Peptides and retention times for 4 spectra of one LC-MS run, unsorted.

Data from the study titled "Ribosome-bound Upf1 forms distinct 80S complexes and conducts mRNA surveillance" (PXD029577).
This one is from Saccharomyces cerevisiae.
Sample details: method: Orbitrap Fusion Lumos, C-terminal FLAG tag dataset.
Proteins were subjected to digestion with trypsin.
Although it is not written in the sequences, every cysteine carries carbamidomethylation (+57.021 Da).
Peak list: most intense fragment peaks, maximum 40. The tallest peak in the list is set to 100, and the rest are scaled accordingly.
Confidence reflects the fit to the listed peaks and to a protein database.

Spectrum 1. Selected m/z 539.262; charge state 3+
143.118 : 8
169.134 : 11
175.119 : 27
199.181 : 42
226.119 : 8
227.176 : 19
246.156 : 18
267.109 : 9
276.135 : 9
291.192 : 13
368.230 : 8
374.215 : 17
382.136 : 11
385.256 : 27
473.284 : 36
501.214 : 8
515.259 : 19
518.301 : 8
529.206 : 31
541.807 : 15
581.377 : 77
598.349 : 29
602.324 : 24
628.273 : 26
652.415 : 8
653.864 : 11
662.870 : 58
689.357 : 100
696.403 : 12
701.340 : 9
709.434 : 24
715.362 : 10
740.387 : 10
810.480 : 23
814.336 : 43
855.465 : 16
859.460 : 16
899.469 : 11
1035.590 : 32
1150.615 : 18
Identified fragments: 175.119: y1; 246.156: y2; 374.215: y3; 473.284: y4; 602.324: y5; 689.357: y6; 859.460: y8; 267.109: b2; 382.136: b3; 529.206: b4; 628.273: b5; 814.336: b7
Candidates, best first: {"HEDFVEGISEVQAR": "99%"}
RT: 32.7 min

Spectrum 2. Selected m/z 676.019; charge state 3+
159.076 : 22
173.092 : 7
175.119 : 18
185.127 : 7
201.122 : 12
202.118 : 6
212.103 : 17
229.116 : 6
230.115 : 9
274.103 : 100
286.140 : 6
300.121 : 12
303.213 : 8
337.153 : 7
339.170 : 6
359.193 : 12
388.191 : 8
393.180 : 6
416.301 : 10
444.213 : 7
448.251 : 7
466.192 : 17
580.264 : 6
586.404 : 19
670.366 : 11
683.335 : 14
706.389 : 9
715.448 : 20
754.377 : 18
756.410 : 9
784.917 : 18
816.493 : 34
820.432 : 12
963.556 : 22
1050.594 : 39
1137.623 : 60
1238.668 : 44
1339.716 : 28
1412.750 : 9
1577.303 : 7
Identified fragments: 175.119: y1; 303.213: y2; 416.301: y3; 586.404: y5; 715.448: y6; 816.493: y7; 963.556: y8; 1050.594: y9; 1137.623: y10; 1238.668: y11; 1339.716: y12; 670.366: y12++; 756.410: y14++; 784.917: y15++; 820.432: y16++; 159.076: b2; 274.103: b3; 173.092: internal-TA; 185.127: internal-LA; 201.122: internal-DL-CO; 212.103: internal-AGT-H2O; 229.116: internal-DL; 230.115: internal-AGT; 286.140: internal-GDL
Candidates, best first: {"TGDLAGTATTSSFTEAVIKR": "99%"}
RT: 36.6 min

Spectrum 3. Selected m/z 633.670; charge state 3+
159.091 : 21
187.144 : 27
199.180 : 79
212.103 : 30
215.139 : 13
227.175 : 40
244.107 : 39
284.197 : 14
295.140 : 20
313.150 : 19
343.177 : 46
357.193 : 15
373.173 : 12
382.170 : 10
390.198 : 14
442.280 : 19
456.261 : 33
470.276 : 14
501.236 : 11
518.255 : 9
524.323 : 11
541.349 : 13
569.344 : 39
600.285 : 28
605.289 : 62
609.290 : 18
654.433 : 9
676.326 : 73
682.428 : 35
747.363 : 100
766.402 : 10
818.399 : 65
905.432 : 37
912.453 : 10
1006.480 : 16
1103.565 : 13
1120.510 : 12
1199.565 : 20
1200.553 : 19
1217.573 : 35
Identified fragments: 390.198: y3; 518.255: y4; 605.289: y5; 676.326: y6; 747.363: y7; 818.399: y8; 905.432: y9; 1006.480: y10; 1217.573: y12; 609.290: y12++; 227.175: b2; 284.197: b3; 470.276: b4; 569.344: b5; 682.428: b6; 373.173: y3-NH3; 1199.565: y12-H2O; 1200.553: y12-NH3; 600.285: y12-H2O++; 199.180: a2; 442.280: a4; 541.349: a5; 654.433: a6; 212.103: internal-PN; 244.107: internal-GW; 295.140: internal-PNT-H2O; 313.150: internal-PNT; 343.177: internal-GWV; 357.193: internal-LGW; 456.261: internal-LGWV; 159.091: Imm-W
Candidates, best first: {"ILGWVLPNTSAAASQQDK": "99%"}
RT: 45.8 min

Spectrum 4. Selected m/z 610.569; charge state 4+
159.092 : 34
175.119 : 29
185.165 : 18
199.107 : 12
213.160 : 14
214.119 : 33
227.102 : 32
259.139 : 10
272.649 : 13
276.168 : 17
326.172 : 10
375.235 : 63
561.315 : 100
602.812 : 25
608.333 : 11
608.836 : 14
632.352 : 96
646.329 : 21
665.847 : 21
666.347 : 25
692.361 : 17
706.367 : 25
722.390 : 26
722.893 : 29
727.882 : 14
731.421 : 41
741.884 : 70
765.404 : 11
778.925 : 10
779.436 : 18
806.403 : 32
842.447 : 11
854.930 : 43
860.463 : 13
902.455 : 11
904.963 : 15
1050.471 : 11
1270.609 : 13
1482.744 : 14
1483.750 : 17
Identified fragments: 175.119: y1; 276.168: y2; 375.235: y3; 561.315: y4; 632.352: y5; 731.421: y6; 860.463: y7; 213.160: b2; 706.367: b12++; 741.884: b13++; 854.930: b15++; 259.139: y2-NH3; 272.649: y4-NH3++; 185.165: a2; 199.107: internal-PE-CO; 227.102: internal-PE; 326.172: internal-PEV; 159.092: Imm-W
Candidates, best first: {"VLEKEKDHVEGFAPEVAWVTR": "99%"}
RT: 38.3 min